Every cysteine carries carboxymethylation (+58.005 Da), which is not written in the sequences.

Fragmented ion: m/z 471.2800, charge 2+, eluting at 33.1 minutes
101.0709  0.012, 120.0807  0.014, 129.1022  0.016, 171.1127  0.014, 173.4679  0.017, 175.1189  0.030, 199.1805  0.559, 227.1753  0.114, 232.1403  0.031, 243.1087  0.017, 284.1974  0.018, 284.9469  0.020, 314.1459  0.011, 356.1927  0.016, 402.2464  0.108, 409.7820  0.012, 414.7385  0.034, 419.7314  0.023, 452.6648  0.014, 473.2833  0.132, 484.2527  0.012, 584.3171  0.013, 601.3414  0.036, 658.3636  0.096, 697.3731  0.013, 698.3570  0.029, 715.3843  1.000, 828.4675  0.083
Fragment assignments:
y1 +R: 175.1189
y2 +G: 232.1403
y4 +GL: 402.2464
y5 +A: 473.2833
y6 +Q: 601.3414
y7 +G: 658.3636
y8 +G: 715.3843
y9 +L: 828.4675
y9++: 414.7385
b2 +LL: 227.1753
b3 +G: 284.1974
y6-NH3: 584.3171
y8-NH3: 698.3570
a2: 199.1805
int LG: 171.1127
int GGQ: 243.1087
int GGQA: 314.1459
int LGGQ: 356.1927
imm Q: 101.0709
Potential peptides: {"LLGGQAGLGR": "almost certain"}
Modifications: none | Precursor error: +0.0 ppm | Explained intensity: 94% | Backbone bonds with an ion: 8 of 9 | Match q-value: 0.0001 | Measured neutral mass: 940.545 Da

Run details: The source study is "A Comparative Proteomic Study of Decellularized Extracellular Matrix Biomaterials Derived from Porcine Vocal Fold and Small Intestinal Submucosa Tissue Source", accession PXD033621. This one is from Sus scrofa. Experimental condition: material: small intestinal submucosa; treatment: decellularized (commercial). Proteins were digested with trypsin. Data acquired on Orbitrap Fusion.